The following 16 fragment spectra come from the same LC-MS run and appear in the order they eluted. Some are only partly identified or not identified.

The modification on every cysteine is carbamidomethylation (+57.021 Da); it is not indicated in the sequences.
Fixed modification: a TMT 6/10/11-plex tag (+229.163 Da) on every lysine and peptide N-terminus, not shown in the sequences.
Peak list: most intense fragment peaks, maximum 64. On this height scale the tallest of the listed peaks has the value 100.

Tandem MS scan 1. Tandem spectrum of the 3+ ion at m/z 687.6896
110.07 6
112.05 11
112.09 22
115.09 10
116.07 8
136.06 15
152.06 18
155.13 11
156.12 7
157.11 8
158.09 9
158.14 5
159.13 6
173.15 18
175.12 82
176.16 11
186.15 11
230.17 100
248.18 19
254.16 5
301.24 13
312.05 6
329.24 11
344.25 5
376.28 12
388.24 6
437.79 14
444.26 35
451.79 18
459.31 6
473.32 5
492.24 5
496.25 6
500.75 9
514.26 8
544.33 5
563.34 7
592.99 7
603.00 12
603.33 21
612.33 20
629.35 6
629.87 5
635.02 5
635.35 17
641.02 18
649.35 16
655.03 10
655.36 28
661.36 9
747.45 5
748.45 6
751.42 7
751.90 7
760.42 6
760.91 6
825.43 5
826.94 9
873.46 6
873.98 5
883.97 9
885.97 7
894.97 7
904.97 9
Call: VDTKPSATSSS(ph)MRR
Probability: 35%
Other candidates: VDTKPSATSS(ph)SMRR (prob. 25%); VDTKPSATS(ph)SSMRR (prob. 20%); VDTKPSAT(ph)SSSMRR (prob. 5%)
Observed mass: 2060.047 Da
Identified fragments for the leading candidate: y1 175.12, b1 329.24, b2 444.26, b4²⁺ 451.79, b8²⁺ 629.87, y1-H2O 157.11, y1-NH3 158.09, y12-H3PO4²⁺ 760.42, b11-H3PO4²⁺ 751.42, a1 301.24, precursor-H3PO4³⁺ 655.03, immonium R-NH3 112.09, cleaved tag 230.17, y12-H3PO4²⁺ iso1 760.91

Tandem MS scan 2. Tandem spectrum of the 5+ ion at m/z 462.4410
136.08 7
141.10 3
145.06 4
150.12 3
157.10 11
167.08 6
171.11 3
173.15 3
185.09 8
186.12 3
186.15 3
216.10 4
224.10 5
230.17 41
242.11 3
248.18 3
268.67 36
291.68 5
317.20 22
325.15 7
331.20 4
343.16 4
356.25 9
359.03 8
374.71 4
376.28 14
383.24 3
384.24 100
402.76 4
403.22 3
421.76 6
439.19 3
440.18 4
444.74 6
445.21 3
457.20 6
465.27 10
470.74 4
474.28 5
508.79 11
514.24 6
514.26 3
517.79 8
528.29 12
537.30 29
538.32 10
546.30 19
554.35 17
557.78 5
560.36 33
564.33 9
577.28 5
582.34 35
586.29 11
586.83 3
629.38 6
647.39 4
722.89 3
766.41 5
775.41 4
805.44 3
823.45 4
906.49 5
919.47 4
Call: PGPTPSGTNVGSSGRS(ph)PSK
Probability: 70%
Other candidates: PGPTPSGTNVGSS(ph)GRSPSK (prob. 15%); PGPTPSGTNVGS(ph)SGRSPSK (prob. 5%)
Observed mass: 2307.169 Da
Identified fragments for the leading candidate: y1 376.28, y3 560.36, y6²⁺ 470.74, y7²⁺ 514.26, y8²⁺ 557.78, y9²⁺ 586.29, b2 384.24, b4 582.34, b7 823.45, y4-H3PO4 629.38, y6-H3PO4²⁺ 421.76, y7-H3PO4²⁺ 465.27, y8-H3PO4²⁺ 508.79, y9-H3PO4²⁺ 537.30, y9-H2O²⁺ 577.28, y10-H3PO4²⁺ 586.83, y13-H3PO4²⁺ 722.89, y14-H3PO4²⁺ 766.41, b4-H2O 564.33, b7-H2O 805.44, b8-H2O 906.49, a2 356.25, a4 554.35, SG internal 145.06, VG internal 157.10, PS-H2O internal 167.08, PS internal 185.09, TN internal 216.10, PSG-H2O internal 224.10, PSG internal 242.11, TPSG internal 343.16, PSGTN internal 457.20, cleaved tag 230.17

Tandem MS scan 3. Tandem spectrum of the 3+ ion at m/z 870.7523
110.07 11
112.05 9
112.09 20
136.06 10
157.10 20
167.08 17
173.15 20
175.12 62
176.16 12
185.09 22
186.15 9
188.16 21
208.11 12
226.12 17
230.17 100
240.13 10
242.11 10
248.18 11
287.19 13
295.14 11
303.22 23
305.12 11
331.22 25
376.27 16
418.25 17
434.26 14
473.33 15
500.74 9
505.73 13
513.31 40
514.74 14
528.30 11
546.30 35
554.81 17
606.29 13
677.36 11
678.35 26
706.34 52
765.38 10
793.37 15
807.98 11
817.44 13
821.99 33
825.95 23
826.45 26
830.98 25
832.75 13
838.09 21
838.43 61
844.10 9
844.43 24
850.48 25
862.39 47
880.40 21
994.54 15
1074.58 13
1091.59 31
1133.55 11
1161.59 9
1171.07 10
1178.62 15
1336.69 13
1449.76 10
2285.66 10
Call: TSQCSS(ph)PSLSASPGSPTRPQIR
Probability: 80%
Other candidates: TSQCSSPS(ph)LSASPGSPTRPQIR (prob. 15%)
Observed mass: 2609.235 Da
Identified fragments for the leading candidate: y1 175.12, y4 513.31, y7²⁺ 434.26, y10²⁺ 554.81, y13²⁺ 677.36, y16²⁺ 825.95, b1 331.22, b2 418.25, b3 546.30, b4 706.34, b5 793.37, y7-NH3 850.48, y9-NH3 994.54, y10-NH3 1091.59, y11-NH3 1178.62, y13-NH3 1336.69, y16-NH3²⁺ 817.44, b3-H2O 528.30, b6-H3PO4 862.39, a1 303.22, a4 678.35, a5 765.38, precursor-H3PO4³⁺ 838.09, PS-CO internal 157.10, PS-H2O internal 167.08, PS internal 185.09, PQ internal 226.12, SPG internal 242.11, immonium R-NH3 112.09, cleaved tag 230.17, y16²⁺ iso1 826.45, precursor-H3PO4³⁺ iso1 838.43

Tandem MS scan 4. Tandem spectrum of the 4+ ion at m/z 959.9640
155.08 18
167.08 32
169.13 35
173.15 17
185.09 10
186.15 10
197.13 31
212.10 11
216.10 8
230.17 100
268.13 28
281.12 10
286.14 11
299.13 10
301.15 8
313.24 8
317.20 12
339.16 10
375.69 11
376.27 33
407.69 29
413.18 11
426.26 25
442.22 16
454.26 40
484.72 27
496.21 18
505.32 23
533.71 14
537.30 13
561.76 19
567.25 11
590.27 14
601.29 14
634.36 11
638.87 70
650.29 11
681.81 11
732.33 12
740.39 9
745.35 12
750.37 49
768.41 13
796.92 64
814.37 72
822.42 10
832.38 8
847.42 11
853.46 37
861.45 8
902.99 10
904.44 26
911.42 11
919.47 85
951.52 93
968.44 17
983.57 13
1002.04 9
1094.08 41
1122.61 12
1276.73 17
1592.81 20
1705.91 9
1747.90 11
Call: SHM(ox)SGS(ph)PGPGGSNTAPSTPVIGGSDKPGMEEK
Probability: 98%
Share of listed intensity explained: 80%
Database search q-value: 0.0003
Observed mass: 3835.827 Da
Identified fragments: y1 376.27, y2 505.32, y3 634.36, y5 822.42, y6 919.47, y7 1276.73, y7²⁺ 638.87, y10²⁺ 768.41, y11 1592.81, y11²⁺ 796.92, y12 1705.91, y12²⁺ 853.46, y13²⁺ 902.99, y14²⁺ 951.52, y15²⁺ 1002.04, y17²⁺ 1094.08, b1 317.20, b2 454.26, b3 601.29, b3²⁺ 301.15, b5 745.35, b8²⁺ 533.71, b3-CH4SO 537.30, b6-H3PO4 814.37, b6-H3PO4²⁺ 407.69, b7-H3PO4 911.42, b8-H3PO4 968.44, b8-H3PO4²⁺ 484.72, b10-H3PO4²⁺ 561.76, b11-H3PO4²⁺ 590.27, a2 426.26, PG internal 155.08, PS-H2O internal 167.08, PV-CO internal 169.13, PS internal 185.09, PV internal 197.13, GPG internal 212.10, NT internal 216.10, PST-H2O internal 268.13, PST internal 286.14, PGGS internal 299.13, PGGSN internal 413.18, cleaved tag 230.17

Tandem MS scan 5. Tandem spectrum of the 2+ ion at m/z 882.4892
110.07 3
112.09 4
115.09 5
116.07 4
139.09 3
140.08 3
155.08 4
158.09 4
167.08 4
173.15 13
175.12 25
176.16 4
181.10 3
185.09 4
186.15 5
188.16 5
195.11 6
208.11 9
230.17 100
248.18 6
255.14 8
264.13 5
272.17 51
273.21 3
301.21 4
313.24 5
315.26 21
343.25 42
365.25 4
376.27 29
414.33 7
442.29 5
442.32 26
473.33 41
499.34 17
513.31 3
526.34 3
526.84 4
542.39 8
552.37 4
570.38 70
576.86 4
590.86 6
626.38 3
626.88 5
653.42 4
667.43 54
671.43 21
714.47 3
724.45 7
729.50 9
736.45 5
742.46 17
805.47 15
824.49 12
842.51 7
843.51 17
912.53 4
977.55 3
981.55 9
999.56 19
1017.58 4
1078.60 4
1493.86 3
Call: LVGATATSS(ph)PPPK
Probability: 90%
Other candidates: LVGATATS(ph)SPPPK (prob. 5%)
Share of listed intensity explained: 64%
Observed mass: 1762.964 Da
Identified fragments for the leading candidate: y1 376.27, y2 473.33, y4 667.43, b1 343.25, b2 442.32, b3 499.34, b4 570.38, b5 671.43, b6 742.46, b7 843.51, y5-H3PO4 736.45, b4-H2O 552.37, b5-H2O 653.42, b6-H2O 724.45, b8-H2O 912.53, b9-H3PO4 999.56, a1 315.26, a2 414.33, a4 542.39, a6 714.47, PP internal 195.11, cleaved tag 230.17

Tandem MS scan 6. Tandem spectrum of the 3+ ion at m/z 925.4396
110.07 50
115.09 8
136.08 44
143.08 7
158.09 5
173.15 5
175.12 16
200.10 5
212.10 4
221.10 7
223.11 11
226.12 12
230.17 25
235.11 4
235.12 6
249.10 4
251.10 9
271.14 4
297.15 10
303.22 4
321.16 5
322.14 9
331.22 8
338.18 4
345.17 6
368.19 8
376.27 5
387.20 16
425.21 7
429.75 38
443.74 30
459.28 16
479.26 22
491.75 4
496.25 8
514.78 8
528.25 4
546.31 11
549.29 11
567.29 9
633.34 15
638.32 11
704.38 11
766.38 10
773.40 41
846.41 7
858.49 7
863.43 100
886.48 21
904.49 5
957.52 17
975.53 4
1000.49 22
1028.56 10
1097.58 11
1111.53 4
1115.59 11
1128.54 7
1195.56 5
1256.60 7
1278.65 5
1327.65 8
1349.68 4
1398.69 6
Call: TQSSAS(ph)LAASYAAQQHPQAAASYR
Probability: 99%
Share of listed intensity explained: 77%
Observed mass: 2773.297 Da
Identified fragments: y1 175.12, y2 338.18, y3 425.21, y4 496.25, y5 567.29, y6 638.32, y7 766.38, y8 863.43, y9 1000.49, y10 1128.54, y11 1256.60, y12 1327.65, y13 1398.69, b1 331.22, b2 459.28, b3 546.31, b4 633.34, b5 704.38, y1-NH3 158.09, y2-NH3 321.16, y8-NH3 846.41, y9-H2O²⁺ 491.75, y10-NH3 1111.53, b6-H3PO4 773.40, b7-H3PO4 886.48, b8-H3PO4 957.52, b9-H3PO4 1028.56, b10-H3PO4 1115.59, b10-H2O 1195.56, b11-H3PO4 1278.65, b12-H3PO4 1349.68, a1 303.22, AA-CO internal 115.09, AA internal 143.08, AQ internal 200.10, SY-CO internal 223.11, PQ internal 226.12, YA internal 235.11, HP internal 235.12, SY internal 251.10, AAQ internal 271.14, PQA internal 297.15, ASY internal 322.14, PQAA internal 368.19, immonium H 110.07, immonium Y 136.08, cleaved tag 230.17

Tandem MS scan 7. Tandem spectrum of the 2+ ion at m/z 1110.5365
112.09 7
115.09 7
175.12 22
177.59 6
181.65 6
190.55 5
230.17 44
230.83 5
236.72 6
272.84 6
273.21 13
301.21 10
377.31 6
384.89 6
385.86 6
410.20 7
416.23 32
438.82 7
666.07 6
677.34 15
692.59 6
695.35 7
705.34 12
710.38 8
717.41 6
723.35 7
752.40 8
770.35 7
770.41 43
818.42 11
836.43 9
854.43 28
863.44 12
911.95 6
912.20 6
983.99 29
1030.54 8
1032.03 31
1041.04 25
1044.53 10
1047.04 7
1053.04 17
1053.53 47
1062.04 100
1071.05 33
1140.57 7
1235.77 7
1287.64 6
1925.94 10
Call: ADS(ph)GYLFSGSRPPSQVSR
Probability: 90%
Share of listed intensity explained: 37%
Observed mass: 2219.058 Da
Identified fragments: y1 175.12, y7 770.41, b1 301.21, b2 416.23, y7-H2O 752.40, y10-NH3 1053.53, y11-NH3 1140.57, y12-NH3 1287.64, b5-H3PO4 705.34, b6-H3PO4 818.42, a1 273.21, PPSQ internal 410.20, immonium R-NH3 112.09, cleaved tag 230.17

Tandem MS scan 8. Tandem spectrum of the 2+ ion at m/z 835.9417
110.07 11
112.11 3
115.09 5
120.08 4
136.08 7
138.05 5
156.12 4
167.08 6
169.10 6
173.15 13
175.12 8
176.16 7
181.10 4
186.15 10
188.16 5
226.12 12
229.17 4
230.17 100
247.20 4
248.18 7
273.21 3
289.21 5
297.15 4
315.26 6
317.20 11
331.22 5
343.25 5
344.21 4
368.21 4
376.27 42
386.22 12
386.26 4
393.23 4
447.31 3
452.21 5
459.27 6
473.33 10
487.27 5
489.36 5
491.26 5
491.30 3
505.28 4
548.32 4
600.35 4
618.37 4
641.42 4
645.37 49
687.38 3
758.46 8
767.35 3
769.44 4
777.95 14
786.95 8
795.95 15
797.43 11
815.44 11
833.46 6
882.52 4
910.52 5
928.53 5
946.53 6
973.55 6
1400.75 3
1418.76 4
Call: SSTLS(ph)QLPGDK
Probability: 95%
Share of listed intensity explained: 50%
Observed mass: 1669.869 Da
Identified fragments: y1 376.27, y2 491.30, y3 548.32, y4 645.37, y5 758.46, b1 317.20, b3 505.28, b4 618.37, b2-H2O 386.22, b3-H2O 487.27, b4-H2O 600.35, b5-H3PO4 687.38, b5-H2O 767.35, b6-H3PO4 815.44, b7-H3PO4 928.53, a1 289.21, precursor-H3PO4²⁺ 786.95, cleaved tag 230.17

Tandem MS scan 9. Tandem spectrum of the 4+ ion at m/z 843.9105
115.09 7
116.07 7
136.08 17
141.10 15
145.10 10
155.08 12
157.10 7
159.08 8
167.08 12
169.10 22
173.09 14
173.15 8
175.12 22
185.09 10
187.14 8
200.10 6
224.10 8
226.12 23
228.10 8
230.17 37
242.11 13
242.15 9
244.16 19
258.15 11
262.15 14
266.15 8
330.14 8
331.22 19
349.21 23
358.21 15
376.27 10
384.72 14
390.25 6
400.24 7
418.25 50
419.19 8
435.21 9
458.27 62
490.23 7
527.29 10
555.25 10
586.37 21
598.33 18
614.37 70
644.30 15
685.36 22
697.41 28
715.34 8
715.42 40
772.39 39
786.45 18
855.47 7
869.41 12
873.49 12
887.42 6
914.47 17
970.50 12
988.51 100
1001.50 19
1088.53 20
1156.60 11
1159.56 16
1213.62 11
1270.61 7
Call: TSPVTASDPAGPSYAAATLQASSAASSAS(ph)PVSR
Probability: 99%
Share of listed intensity explained: 81%
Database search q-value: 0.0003
Observed mass: 3371.613 Da
Identified fragments: y1 175.12, y2 262.15, y4 458.27, b1 331.22, b2 418.25, b4 614.37, b5 715.42, b6 786.45, b7 873.49, b8 988.51, b10 1156.60, b11 1213.62, y5-H3PO4 527.29, y6-H3PO4 598.33, y7-H3PO4 685.36, y8-H3PO4 772.39, y10-H3PO4 914.47, y11-H3PO4 1001.50, y12-H3PO4 1088.53, y13-H3PO4 1159.56, b2-H2O 400.24, b5-H2O 697.41, b7-H2O 855.47, b8-H2O 970.50, a2 390.25, a4 586.37, PA-CO internal 141.10, TA-CO internal 145.10, GP internal 155.08, SP-CO internal 157.10, AS internal 159.08, SP-H2O internal 167.08, PA internal 169.10, TA internal 173.09, SP internal 185.09, QA internal 200.10, GPS-H2O internal 224.10, PAG internal 226.12, GPS internal 242.11, LQ internal 242.15, PSYA internal 419.19, PSYAA internal 490.23, immonium Y 136.08, cleaved tag 230.17

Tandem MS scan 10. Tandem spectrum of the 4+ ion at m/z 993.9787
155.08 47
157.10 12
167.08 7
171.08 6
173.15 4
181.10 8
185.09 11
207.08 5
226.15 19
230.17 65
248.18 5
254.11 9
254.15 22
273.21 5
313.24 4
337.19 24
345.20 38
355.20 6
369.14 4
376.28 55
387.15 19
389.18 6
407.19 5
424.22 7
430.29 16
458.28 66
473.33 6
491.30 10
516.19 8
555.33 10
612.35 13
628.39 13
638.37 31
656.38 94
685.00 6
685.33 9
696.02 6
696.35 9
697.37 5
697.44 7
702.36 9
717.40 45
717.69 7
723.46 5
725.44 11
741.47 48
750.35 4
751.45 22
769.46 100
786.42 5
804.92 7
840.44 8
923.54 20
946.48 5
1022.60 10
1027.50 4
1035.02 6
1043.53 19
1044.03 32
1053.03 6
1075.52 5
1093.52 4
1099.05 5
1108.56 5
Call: DLPTIPGVTSPSSDEPPM(ox)EASQSHLRNS(ph)PEDK
Probability: 80%
Other candidates: DLPTIPGVTSPSSDEPPM(ox)EASQS(ph)HLRNSPEDK (prob. 10%)
Observed mass: 3971.886 Da
Identified fragments for the leading candidate: y1 376.28, y2 491.30, y4 717.40, b1 345.20, b2 458.28, b3 555.33, b4 656.38, b5 769.46, b7 923.54, b8 1022.60, y5-H3PO4 786.42, y10-H3PO4²⁺ 697.37, y12-H3PO4²⁺ 804.92, y13-H3PO4²⁺ 840.44, y17-H3PO4²⁺ 1075.52, b4-H2O 638.37, b5-H2O 751.45, a2 430.29, a4 628.39, a5 741.47, PG internal 155.08, GV internal 157.10, SP-H2O internal 167.08, SP internal 185.09, PGV internal 254.15, PGVT internal 355.20, PSSD internal 387.15, PSSDE internal 516.19, cleaved tag 230.17

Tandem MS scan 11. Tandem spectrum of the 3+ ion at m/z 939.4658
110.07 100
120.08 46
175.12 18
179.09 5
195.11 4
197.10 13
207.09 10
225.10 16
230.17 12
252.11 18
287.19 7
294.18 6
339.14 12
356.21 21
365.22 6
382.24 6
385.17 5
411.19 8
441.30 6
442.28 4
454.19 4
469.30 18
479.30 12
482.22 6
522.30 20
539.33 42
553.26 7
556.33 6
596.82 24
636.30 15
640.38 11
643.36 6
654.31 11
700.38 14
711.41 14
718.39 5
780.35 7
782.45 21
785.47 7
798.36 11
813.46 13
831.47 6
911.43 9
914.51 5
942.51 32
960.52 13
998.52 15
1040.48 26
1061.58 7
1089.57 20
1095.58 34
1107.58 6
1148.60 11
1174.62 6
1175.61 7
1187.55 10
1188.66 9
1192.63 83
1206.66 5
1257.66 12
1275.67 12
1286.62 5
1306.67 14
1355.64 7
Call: GS(ph)ISSGLEFVSHNPPSEAATPPVAR
Probability: 99%
Share of listed intensity explained: 87%
Observed mass: 2815.376 Da
Identified fragments: y1 175.12, y4 442.28, y5 539.33, y6 640.38, y7 711.41, y7²⁺ 356.21, y8 782.45, y10 998.52, y11 1095.58, y12 1192.63, y12²⁺ 596.82, y13 1306.67, b1 287.19, b2 454.19, b4 654.31, b6 798.36, b8 1040.48, b9 1187.55, b10 1286.62, y5-NH3 522.30, y12-H2O 1174.62, y12-NH3 1175.61, b3-H3PO4 469.30, b4-H3PO4 556.33, b4-H2O 636.30, b5-H3PO4 643.36, b6-H3PO4 700.38, b6-H2O 780.35, b7-H3PO4 813.46, b8-H3PO4 942.51, b9-H3PO4 1089.57, b11-H3PO4 1275.67, b11-H2O 1355.64, PP internal 195.11, SH-CO internal 197.10, SH-H2O internal 207.09, SH internal 225.10, HN internal 252.11, PPV internal 294.18, SHN internal 339.14, PPVA internal 365.22, PSEA internal 385.17, PPSE internal 411.19, PPSEA internal 482.22, PPSEAA internal 553.26, immonium H 110.07, immonium F 120.08, cleaved tag 230.17

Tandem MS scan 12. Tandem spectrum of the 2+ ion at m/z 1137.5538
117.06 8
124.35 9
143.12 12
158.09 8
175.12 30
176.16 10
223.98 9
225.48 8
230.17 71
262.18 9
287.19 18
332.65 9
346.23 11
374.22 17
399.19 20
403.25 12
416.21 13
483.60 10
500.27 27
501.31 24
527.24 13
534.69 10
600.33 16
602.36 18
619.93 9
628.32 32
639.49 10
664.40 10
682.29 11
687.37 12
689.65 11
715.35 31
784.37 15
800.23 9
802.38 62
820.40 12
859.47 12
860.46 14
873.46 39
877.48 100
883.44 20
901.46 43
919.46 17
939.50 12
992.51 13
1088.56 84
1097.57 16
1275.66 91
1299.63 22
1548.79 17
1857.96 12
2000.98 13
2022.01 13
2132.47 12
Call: GSGS(ph)QSSVPSVDQFTGVGIR
Probability: 85%
Other candidates: GSGSQSSVPS(ph)VDQFTGVGIR (prob. 10%)
Share of listed intensity explained: 68%
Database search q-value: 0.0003
Observed mass: 2273.093 Da
Identified fragments for the leading candidate: y1 175.12, y5 501.31, y6 602.36, y8 877.48, y9 992.51, y12 1275.66, y15 1548.79, b1 287.19, b2 374.22, y1-NH3 158.09, y8-H2O 859.47, y8-NH3 860.46, b4-H3PO4 500.27, b5-H3PO4 628.32, b6-H3PO4 715.35, b7-H3PO4 802.38, b8-H3PO4 901.46, b12-H3PO4 1299.63, a2 346.23, a3 403.25, precursor-H3PO4²⁺ 1088.56, PSVD internal 399.19, PSVDQ internal 527.24, cleaved tag 230.17

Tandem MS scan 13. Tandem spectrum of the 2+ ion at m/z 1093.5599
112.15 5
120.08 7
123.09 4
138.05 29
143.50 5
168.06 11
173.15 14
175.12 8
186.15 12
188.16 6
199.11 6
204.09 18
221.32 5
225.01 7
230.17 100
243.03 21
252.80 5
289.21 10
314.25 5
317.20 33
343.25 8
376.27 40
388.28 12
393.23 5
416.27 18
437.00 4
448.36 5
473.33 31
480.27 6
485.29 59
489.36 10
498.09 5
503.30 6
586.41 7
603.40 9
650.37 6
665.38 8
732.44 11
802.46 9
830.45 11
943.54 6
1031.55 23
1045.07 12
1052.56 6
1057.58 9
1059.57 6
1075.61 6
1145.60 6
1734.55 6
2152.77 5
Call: SVS(ph)PTFLNPSDENLK
Probability: 50%
Other candidates: SVSPT(ph)FLNPSDENLK (prob. 50%)
Observed mass: 2185.105 Da
Identified fragments for the leading candidate: y1 376.27, y2 489.36, y3 603.40, y4 732.44, y7 1031.55, y8 1145.60, b1 317.20, b2 416.27, b3-H3PO4 485.29, b6-H3PO4 830.45, b7-H3PO4 943.54, b8-H3PO4 1057.58, a1 289.21, a2 388.28, immonium F 120.08, cleaved tag 230.17

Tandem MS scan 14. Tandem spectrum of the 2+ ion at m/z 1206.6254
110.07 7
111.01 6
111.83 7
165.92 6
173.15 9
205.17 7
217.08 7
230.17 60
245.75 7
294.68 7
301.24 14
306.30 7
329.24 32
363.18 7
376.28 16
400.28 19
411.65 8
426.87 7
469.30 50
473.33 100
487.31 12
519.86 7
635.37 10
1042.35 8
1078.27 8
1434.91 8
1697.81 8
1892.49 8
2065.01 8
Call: VAS(ph)PSPSGSVLFTDEGVPK
Probability: 40%
Other candidates: VASPS(ph)PSGSVLFTDEGVPK (prob. 35%)
Observed mass: 2411.236 Da
Identified fragments for the leading candidate: y1 376.28, y2 473.33, b1 329.24, b2 400.28, b3-H3PO4 469.30, a1 301.24, TD internal 217.08, cleaved tag 230.17

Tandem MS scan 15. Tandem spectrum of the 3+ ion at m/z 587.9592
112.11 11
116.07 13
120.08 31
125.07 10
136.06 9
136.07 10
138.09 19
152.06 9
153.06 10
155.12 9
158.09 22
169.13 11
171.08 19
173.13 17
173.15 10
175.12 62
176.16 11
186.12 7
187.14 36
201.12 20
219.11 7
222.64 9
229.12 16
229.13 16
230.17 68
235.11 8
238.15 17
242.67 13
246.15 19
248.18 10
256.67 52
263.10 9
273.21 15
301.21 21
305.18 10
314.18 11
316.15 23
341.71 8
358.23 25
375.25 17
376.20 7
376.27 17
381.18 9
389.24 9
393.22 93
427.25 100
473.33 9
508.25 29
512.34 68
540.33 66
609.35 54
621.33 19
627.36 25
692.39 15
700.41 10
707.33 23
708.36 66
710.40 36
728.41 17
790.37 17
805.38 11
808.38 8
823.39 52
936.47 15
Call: AGS(ph)ISTLDSLDFAR
Probability: 99%
Share of listed intensity explained: 61%
Observed mass: 1760.856 Da
Identified fragments: y1 175.12, y2 246.15, y3 393.22, y4 508.25, y5 621.33, y6 708.36, y7 823.39, y8 936.47, b1 301.21, b2 358.23, y1-NH3 158.09, y2-NH3 229.13, y3-NH3 376.20, y7-H2O 805.38, b3-H3PO4 427.25, b4-H3PO4 540.33, b5-H3PO4 627.36, b5-H2O 707.33, b6-H3PO4 728.41, b6-H2O 808.38, a1 273.21, IS-CO internal 173.13, IS internal 201.12, FA internal 219.11, LD internal 229.12, DF-CO internal 235.11, DF internal 263.10, LDS internal 316.15, immonium F 120.08, cleaved tag 230.17

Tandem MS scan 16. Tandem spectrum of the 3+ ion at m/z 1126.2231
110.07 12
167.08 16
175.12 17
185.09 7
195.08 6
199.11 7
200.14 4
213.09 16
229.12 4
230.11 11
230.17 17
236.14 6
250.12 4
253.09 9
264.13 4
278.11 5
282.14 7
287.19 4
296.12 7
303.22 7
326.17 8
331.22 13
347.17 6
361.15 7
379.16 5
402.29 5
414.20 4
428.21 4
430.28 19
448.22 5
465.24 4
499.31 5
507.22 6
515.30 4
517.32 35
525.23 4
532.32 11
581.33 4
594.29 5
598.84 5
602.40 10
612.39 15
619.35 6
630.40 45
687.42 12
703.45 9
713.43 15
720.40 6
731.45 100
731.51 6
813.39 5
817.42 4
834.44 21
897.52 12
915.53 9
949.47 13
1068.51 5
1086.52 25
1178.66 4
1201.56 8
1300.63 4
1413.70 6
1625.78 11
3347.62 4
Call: TVSLTPSPT(ph)TQVETPDLVDHDNTSPLFR
Probability: 35%
Other candidates: TVSLTPSPTT(ph)QVETPDLVDHDNTSPLFR (prob. 30%); TVSLTPSPTTQVET(ph)PDLVDHDNTSPLFR (prob. 25%); TVSLTPS(ph)PTTQVETPDLVDHDNTSPLFR (prob. 10%)
Observed mass: 3375.647 Da
Identified fragments for the leading candidate: y1 175.12, y4 532.32, y5 619.35, y6 720.40, y7 834.44, y8 949.47, y9 1086.52, y10 1201.56, y11 1300.63, y12 1413.70, y14 1625.78, y14²⁺ 813.39, b1 331.22, b2 430.28, b3 517.32, b4 630.40, b5 731.45, b7 915.53, y4-NH3 515.30, y7-NH3 817.42, y9-H2O 1068.51, b3-H2O 499.31, b4-H2O 612.39, b5-H2O 713.43, b7-H2O 897.52, a1 303.22, a2 402.29, a4 602.40, a5 703.45, PS-H2O internal 167.08, PS internal 185.09, TP internal 199.11, PD internal 213.09, VE internal 229.12, TQ internal 230.11, DH internal 253.09, PSP-H2O internal 264.13, PSP internal 282.14, PDL internal 326.17, LVDH internal 465.24, immonium H 110.07, cleaved tag 230.17

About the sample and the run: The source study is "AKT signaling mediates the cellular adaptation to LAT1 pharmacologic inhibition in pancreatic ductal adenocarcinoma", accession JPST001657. organism=Homo sapiens. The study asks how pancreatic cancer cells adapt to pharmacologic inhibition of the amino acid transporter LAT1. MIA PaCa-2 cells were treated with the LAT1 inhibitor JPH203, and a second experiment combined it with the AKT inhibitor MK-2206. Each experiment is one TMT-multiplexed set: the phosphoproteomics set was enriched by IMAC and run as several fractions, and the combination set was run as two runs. Proteins were subjected to digestion with trypsin. Measurements were performed with Q Exactive as the instrument.